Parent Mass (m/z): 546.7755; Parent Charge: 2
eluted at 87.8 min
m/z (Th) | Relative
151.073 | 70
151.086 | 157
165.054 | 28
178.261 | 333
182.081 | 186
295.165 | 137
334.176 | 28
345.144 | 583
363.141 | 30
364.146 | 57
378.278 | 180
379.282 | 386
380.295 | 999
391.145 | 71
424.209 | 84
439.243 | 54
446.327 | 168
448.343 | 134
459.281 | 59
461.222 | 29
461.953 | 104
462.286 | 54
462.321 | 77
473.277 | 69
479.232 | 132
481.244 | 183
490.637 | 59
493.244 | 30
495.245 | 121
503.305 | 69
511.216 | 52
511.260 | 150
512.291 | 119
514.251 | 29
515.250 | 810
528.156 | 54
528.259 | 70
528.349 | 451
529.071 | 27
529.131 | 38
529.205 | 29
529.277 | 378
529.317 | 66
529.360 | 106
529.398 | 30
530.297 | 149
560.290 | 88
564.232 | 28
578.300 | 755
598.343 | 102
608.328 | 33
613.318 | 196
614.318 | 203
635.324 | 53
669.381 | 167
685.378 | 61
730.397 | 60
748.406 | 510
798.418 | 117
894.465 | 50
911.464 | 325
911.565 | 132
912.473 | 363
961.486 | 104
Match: IFSMVGLYY
Estimated probability: 99%
Also possible: none in contention
Share of listed intensity explained: 39%
Bond coverage: 5 of 8
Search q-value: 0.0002
Protein match: Dolichyl-diphosphooligosaccharide--protein glycosyltransferase subunit KCP2 (KRTCAP2, Q8N6L1)
Organism: Homo sapiens
Measured neutral mass: 1091.536 Da
Stretches of unproven order: I1-M4
Ions assigned: y(4)+ at 515.25; b(5)+ at 578.30; y(2)+ at 345.14; b(7)+ at 748.41; b(8)+ M+1 at 912.47; b(8)+ at 911.46; y(5)+ at 614.32; y(1)+ at 182.08; b(4)+ at 479.23; b(5)-H2O+ at 560.29; b(7)-H2O+ at 730.40; b(6)+ at 635.32; b(4)-H2O+ at 461.22; GLY internal at 334.18
Probable second peptide in the scan: EEIIIAEYL (2+), giving y(2)+ at 295.17; y(3)+ at 424.21; y(4)+ at 495.25; b(5)+ at 598.34; y(5)+ at 608.33; b(6)+ at 669.38; b(8)+ at 961.49

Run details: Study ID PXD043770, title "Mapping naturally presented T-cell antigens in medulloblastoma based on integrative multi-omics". Biological source: Homo sapiens. Sample conditions: material: brain tumor tissue; clinical group: medulloblastoma; extract: HLA class I immunoprecipitation (W6/32). The peptides went into the measurement without being digested by a protease. Fragmentation: CID; instrument: Orbitrap Fusion Lumos.